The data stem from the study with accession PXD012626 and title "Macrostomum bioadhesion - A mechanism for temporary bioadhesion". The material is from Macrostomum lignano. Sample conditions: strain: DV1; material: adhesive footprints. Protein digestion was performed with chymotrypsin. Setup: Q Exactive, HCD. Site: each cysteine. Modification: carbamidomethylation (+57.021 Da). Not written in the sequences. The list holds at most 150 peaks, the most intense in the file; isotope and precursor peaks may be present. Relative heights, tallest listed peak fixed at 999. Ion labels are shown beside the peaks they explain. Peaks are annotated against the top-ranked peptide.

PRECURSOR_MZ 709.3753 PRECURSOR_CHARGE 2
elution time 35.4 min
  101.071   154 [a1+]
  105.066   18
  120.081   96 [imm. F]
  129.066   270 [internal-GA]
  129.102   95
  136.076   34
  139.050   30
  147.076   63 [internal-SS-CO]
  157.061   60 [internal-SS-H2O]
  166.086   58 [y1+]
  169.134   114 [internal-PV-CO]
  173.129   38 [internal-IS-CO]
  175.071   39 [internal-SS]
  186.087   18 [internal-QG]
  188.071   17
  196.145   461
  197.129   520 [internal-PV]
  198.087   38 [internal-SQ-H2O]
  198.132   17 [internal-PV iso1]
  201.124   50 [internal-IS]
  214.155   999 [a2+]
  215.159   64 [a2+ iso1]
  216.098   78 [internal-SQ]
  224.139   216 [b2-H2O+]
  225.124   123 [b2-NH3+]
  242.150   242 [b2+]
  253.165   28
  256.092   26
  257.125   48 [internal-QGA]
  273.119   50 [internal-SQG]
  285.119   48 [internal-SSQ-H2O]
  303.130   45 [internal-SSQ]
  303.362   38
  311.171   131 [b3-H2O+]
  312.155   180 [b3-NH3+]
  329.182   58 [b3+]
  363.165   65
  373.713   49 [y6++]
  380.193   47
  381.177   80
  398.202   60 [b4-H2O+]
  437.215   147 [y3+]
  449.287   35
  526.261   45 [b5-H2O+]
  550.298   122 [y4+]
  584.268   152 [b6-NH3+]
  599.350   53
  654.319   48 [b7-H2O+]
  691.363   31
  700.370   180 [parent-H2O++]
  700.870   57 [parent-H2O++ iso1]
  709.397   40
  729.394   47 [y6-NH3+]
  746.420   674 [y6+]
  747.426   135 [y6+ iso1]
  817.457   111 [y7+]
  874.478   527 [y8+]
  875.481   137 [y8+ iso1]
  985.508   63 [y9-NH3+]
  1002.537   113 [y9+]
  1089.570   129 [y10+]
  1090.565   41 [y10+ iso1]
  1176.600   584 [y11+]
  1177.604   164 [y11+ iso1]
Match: QISSQGAPVLRDF 99%
Mods: none | Theoretical neutral mass: 1416.7361 Da | Precursor mass error: -0.1 ppm | Measured neutral mass: 1416.736 Da | Order taken from the database: Q1-I2, P8-V9, R11-D12